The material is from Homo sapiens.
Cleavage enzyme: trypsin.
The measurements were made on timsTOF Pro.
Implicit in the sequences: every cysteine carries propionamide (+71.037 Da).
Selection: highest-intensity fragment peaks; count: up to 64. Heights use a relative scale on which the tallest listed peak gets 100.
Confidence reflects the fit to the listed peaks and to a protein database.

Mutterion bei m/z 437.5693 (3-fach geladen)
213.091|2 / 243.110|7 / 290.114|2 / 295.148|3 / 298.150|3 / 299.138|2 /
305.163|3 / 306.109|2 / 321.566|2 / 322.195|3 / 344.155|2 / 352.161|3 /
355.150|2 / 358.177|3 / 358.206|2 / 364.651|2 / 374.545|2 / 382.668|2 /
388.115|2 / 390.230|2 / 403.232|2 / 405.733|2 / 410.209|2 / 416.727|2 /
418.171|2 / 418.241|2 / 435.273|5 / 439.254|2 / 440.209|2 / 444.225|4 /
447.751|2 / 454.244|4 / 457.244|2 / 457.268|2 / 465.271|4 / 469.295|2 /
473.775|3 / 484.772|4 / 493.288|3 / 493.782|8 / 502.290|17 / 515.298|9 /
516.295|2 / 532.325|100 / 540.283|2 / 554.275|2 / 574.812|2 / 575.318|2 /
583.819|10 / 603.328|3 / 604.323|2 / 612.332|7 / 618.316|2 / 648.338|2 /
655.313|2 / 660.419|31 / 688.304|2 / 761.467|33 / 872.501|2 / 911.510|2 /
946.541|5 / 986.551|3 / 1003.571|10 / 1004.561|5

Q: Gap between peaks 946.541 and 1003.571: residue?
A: They sit 57.030 apart, and that matches glycine (G) (residue mass 57.021).

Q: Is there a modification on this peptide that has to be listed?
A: None.

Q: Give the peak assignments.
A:
- 435.273: y3
- 532.325: y4
- 660.419: y5
- 761.467: y6
- 946.541: y8
- 473.775: y8++
- 1003.571: y9
- 502.290: y9++
- 583.819: y10++
- 612.332: y11++
- 305.163: y2-NH3
- 418.241: y3-NH3
- 515.298: y4-NH3
- 322.195: y5-NH3++
- 872.501: y7-NH3
- 465.271: y8-NH3++
- 986.551: y9-NH3
- 493.288: y9-H2O++
- 493.782: y9-NH3++
- 574.812: y10-H2O++
- 603.328: y11-H2O++
- 290.114: b3-H2O
- 243.110: int GGQ
- 344.155: int GGQT
- 575.318: y10-H2O++ M+1

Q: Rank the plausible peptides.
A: SGYGGQTKPIFR
Conf.: 99%

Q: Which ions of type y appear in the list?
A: y3, y4, y5, y6, y8, y9, y10 and y11.

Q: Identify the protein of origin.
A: Large ribosomal subunit protein eL42 (RPL36A, P83881), residues 46 to 57 (shared; other genes: 1).

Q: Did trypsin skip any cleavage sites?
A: Zero missed sites.